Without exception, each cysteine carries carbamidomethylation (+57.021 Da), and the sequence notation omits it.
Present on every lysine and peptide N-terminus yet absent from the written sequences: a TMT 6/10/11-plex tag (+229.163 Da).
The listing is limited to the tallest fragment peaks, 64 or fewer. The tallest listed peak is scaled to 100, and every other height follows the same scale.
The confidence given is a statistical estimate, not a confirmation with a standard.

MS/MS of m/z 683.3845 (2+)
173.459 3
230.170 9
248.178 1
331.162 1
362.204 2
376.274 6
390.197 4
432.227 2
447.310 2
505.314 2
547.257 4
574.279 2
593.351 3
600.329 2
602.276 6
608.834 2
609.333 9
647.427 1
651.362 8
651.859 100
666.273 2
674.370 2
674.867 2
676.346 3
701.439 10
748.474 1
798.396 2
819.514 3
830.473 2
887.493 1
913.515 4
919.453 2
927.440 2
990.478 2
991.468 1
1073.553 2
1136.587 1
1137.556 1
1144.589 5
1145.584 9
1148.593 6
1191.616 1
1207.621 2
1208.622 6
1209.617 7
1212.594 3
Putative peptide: SDDATTVAK
ID confidence: probable, 90%
Modified residues: only the fixed ones
Elemental formula: C52[13C]8H102N12[15N]2O21
Calculated monoisotopic mass: 1364.7553 Da
Intensity explained: 13%
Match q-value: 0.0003
Peak identities:
173.459 3 ?
230.170 9 tag ion
248.178 1 ?
331.162 1 ?
362.204 2 ?
376.274 6 y(1)
390.197 4 ?
432.227 2 b(2)
447.310 2 y(2)
505.314 2 ?
547.257 4 b(3)
574.279 2 ?
593.351 3 ?
600.329 2 ?
602.276 6 ?
608.834 2 ?
609.333 9 ?
647.427 1 y(4)
651.362 8 ?
651.859 100 ?
666.273 2 ?
674.370 2 ?
674.867 2 precursor-NH3++
676.346 3 ?
701.439 10 ?
748.474 1 y(5)
798.396 2 ?
819.514 3 y(6)
830.473 2 ?
887.493 1 ?
913.515 4 ?
919.453 2 b(7)
927.440 2 ?
990.478 2 ?
991.468 1 ?
1073.553 2 ?
1136.587 1 ?
1137.556 1 ?
1144.589 5 ?
1145.584 9 ?
1148.593 6 ?
1191.616 1 ?
1207.621 2 ?
1208.622 6 ?
1209.617 7 ?
1212.594 3 ?

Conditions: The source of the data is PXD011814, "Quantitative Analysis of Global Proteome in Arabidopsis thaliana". Species of origin: Arabidopsis thaliana. Experimental condition: material: seedling. Digestion enzyme: trypsin. For these measurements the instrument was Q Exactive and fragmentation was done by HCD.